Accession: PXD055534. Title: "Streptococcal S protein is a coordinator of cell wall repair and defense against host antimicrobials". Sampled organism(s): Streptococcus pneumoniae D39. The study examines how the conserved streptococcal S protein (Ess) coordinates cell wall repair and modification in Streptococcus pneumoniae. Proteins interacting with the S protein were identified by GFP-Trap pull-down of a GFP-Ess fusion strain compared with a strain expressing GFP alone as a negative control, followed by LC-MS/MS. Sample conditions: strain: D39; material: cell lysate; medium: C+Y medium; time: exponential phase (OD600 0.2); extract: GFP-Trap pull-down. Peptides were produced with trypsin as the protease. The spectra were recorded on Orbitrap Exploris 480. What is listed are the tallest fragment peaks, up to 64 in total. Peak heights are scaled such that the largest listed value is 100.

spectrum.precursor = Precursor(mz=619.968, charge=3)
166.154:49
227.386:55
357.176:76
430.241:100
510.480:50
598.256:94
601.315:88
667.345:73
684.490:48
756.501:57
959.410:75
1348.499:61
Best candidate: IQDAGISITDNEGNPSAR
How sure: 0.60
Could also be: none close
Precursor neutral mass: 1856.882 Da
Peak labels: 357.18 [b3] | 430.24 [y4] | 601.32 [y6] | 667.35 [b7-H2O] | 959.41 [y9]